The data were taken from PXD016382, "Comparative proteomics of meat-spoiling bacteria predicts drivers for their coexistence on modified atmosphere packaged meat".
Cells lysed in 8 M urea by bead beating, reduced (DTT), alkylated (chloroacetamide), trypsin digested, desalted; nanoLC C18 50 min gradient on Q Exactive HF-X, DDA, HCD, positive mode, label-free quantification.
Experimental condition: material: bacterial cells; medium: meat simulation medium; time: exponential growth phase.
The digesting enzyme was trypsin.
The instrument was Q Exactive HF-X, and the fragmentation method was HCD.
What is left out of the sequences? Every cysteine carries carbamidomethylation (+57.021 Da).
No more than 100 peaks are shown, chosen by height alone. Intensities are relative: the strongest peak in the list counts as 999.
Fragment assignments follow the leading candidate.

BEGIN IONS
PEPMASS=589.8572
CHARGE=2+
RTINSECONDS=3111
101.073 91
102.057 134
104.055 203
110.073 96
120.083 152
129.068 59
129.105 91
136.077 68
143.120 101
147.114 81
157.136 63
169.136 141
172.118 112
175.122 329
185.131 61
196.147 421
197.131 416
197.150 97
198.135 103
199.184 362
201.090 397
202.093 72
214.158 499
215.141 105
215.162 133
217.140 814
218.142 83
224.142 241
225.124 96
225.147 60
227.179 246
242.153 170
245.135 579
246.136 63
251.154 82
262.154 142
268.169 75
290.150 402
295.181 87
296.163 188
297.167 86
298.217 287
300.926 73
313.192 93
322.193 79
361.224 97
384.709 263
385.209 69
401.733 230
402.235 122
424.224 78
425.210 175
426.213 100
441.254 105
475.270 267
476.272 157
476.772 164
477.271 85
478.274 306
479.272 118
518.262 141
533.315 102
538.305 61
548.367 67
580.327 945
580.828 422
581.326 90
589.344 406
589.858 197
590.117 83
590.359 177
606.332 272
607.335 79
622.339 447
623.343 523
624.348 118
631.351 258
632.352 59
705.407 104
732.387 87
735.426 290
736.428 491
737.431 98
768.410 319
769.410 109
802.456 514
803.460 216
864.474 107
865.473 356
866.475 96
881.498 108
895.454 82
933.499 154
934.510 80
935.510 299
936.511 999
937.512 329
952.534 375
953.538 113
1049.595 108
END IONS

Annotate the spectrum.
175.122 y1
290.150 y2
518.262 y4
631.351 y5
768.410 y6
384.709 y6(2+)
881.498 y7
441.254 y7(2+)
952.534 y8
476.772 y8(2+)
533.315 y9(2+)
227.179 b2
298.217 b3
548.367 b5
864.474 y7-NH3
935.510 y8-NH3
199.184 a2
589.858 p(2+)
322.193 ALH internal
479.272 HLLD internal
110.073 immonium H
385.209 y6(2+) M+1
477.271 y8(2+) M+1
590.359 p(2+) M+1
632.352 y5 M+1
769.410 y6 M+1
953.538 y8 M+1

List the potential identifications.
IIALHLLDDR
Estimated probability: 0.99
Next best: none close
Probably co-isolated: QLAELFNVSR [z=2] - b2 242.153, y2 262.154, b3 313.192, y3 361.224, y4 475.270, y5 622.339, y6 735.426